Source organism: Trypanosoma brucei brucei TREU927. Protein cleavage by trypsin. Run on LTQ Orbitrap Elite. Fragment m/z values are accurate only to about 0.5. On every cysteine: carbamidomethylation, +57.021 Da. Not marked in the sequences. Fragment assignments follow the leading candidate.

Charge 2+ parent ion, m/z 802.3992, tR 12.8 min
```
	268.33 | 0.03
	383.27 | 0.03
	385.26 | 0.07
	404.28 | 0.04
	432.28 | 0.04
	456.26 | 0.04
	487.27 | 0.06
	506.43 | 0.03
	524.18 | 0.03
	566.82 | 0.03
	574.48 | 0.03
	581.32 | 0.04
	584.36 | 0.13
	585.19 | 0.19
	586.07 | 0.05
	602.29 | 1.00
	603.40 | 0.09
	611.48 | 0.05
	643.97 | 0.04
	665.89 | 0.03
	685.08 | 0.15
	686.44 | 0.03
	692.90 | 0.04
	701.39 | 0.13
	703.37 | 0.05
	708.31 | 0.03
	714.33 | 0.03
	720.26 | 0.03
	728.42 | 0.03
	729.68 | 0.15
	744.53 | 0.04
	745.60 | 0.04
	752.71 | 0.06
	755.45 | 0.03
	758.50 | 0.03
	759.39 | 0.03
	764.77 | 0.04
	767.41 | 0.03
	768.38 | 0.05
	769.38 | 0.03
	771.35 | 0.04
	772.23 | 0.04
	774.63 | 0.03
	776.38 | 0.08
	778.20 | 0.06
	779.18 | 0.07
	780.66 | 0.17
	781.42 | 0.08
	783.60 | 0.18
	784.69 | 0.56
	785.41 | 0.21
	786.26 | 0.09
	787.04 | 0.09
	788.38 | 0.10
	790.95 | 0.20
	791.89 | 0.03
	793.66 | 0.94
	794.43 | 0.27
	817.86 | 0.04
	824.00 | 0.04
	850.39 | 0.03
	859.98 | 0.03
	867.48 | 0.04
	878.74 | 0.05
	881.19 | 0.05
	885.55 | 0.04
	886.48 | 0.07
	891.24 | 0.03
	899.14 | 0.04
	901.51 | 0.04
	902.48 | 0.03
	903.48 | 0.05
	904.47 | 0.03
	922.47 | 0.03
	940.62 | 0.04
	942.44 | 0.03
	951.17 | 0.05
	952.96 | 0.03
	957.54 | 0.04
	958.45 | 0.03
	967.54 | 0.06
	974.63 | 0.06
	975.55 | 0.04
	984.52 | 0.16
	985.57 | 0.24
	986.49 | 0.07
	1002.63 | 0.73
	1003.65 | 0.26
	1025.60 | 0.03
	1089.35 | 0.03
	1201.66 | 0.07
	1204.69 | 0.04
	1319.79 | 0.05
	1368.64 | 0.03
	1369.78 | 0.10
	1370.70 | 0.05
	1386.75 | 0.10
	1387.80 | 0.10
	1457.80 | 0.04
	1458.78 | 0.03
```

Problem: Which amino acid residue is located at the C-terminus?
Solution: That is lysine (K).

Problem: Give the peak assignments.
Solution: 602.29 (b5 or y6), 793.66 (p-18(2+)), 1002.63 (y10), 1003.65 (y10 iso1), 985.57 (b9-17 or y10-17), 585.19 (b5-17), 984.52 (b9-18 or y10-18), 729.68 (y14-18(2+) or b14(2+)), 685.08 (b13-18(2+) or b6-18), 701.39 (y7), 584.36 (b5-18 or y6-18), 1387.80 (b13 iso1), 788.38 (y8), 1386.75 (b13), 1369.78 (b13-17), 886.48 (b8-17), 1319.79 (y13), 586.07 (b5-17 iso1), 903.48 (b8), 1370.70 (b13-17 iso1), 703.37 (b6), 1204.69 (y12), 901.51 (y9), 404.28 (y4), 885.55 (b8-18), 904.47 (b8 iso1), 1368.64 (b13-18), 686.44 (b6-17), 383.27 (b3-17)

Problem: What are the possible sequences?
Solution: QRDSDTLSVPTGEAK, probability 99%